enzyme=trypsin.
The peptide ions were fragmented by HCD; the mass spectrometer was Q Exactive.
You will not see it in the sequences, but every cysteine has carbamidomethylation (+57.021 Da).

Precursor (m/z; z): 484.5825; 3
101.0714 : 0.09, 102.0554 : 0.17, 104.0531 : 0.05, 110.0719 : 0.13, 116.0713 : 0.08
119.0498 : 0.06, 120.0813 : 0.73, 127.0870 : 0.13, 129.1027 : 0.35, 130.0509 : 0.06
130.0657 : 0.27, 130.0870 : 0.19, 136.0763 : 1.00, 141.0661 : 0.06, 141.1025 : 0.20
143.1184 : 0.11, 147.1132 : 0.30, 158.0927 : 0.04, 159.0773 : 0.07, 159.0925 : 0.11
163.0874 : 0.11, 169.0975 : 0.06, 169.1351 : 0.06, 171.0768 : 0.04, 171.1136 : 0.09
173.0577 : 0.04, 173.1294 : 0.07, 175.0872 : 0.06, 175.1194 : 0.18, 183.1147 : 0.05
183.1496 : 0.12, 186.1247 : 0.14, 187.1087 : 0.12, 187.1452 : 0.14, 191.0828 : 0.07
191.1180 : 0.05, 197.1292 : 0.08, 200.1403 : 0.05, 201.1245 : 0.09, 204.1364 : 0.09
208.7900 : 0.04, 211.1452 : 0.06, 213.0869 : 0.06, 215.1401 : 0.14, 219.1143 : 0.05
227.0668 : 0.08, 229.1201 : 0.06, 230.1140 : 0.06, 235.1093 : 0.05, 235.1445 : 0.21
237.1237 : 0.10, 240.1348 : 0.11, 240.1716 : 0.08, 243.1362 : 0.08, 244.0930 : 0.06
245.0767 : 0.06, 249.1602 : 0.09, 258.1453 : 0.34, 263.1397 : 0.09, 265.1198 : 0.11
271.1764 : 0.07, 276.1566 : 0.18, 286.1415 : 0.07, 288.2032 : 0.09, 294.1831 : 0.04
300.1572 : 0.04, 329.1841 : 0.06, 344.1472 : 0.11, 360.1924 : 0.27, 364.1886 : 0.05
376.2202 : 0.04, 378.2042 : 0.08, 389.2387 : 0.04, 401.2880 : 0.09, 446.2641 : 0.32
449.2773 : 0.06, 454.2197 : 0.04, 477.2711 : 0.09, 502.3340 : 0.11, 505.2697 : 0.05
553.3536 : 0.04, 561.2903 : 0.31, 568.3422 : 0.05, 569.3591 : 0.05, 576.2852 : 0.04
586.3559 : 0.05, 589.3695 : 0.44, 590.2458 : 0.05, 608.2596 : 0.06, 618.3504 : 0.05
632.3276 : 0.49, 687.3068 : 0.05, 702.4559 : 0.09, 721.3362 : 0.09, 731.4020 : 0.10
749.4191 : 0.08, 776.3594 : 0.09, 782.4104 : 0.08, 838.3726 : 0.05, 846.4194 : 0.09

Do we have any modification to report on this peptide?
No, none to report.

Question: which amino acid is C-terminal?
Lysine, i.e. K.

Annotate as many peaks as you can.
147.11 (y1); 276.16 (y2); 389.24 (y3); 446.26 (y4); 561.29 (y5); 632.33 (y6); 731.40 (y7); 846.42 (y8); 215.14 (b2); 378.20 (b3); 477.27 (b4); 721.34 (b6); 129.10 (y1-18); 130.09 (y1-17); 258.15 (y2-18); 130.07 (y2-17(2+)); 197.13 (b2-18); 360.19 (b3-18); 187.15 (a2); 449.28 (a4); 244.09 (internal ADG); 286.14 (internal DVA); 300.16 (internal GLE); 344.15 (internal VED); 364.19 (internal TYV); 102.06 (immonium E); 136.08 (immonium Y)

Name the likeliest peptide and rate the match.
ITYVEDVADGLEK (very strong, 99%)

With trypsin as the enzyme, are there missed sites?
No missed sites.

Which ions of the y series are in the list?
y1, y2, y3, y4, y5, y6, y7 and y8.

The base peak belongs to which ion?
The signal at m/z 136.0763 is annotated immonium Y: the immonium ion of tyrosine.